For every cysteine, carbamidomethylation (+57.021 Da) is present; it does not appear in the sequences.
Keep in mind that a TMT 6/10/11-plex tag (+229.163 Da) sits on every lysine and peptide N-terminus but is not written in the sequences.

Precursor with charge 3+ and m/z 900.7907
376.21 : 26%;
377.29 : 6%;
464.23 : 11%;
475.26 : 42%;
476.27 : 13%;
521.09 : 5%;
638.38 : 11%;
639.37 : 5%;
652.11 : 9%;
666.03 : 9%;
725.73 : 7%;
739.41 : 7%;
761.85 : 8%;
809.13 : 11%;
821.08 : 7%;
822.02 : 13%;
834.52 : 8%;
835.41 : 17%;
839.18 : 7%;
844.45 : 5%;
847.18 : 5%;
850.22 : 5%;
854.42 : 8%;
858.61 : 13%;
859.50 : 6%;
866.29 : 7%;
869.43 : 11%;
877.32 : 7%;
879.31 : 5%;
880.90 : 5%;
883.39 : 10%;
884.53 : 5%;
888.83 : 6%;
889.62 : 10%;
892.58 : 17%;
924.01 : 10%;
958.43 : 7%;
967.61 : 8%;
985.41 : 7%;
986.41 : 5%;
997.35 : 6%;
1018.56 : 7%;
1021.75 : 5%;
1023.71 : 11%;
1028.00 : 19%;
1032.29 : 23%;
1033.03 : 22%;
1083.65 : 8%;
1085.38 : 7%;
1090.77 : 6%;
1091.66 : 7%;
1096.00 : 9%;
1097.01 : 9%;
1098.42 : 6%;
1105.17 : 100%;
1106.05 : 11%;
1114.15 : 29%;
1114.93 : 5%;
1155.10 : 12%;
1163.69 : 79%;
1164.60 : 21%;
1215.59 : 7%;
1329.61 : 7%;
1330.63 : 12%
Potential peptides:
1. YAPSENGPNGISAEVMDTYVK (probable, 90%)
Formula: C113[13C]8H188N26[15N]2O39S
Theoretical neutral mass: 2699.3518 Da
Protein: Phosphatidylinositol 3-kinase catalytic subunit type 3 (PIK3C3, Q8NEB9)
Position in protein: 707-727
Protein's organism: Homo sapiens
Precursor neutral mass: 2699.350 Da
Residues whose order the peaks leave open: Y1-A2, P3-I11, S12-E14
Labelled peaks:
| m/z | ion |
|---|---|
| 376.21 | y1 |
| 475.26 | y2 |
| 638.38 | y3 |
| 739.41 | y4 |
| 854.42 | y5 |
| 985.41 | y6 |
| 464.23 | b2 |
| 1329.61 | b11 |
| 809.13 | b14^2 |
| 858.61 | b15^2 |
| 924.01 | b16^2 |
| 1032.29 | b18^2 |
| 967.61 | y6-18 |
| 377.29 | y1 iso1 |
| 476.27 | y2 iso1 |
| 639.37 | y3 iso1 |
| 986.41 | y6 iso1 |

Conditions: Origin (species): Homo sapiens. Peptides were generated by digestion with trypsin. The peptide ions were fragmented by CID; the mass spectrometer was Orbitrap Fusion. Fragment tolerance: 0.5 m/z.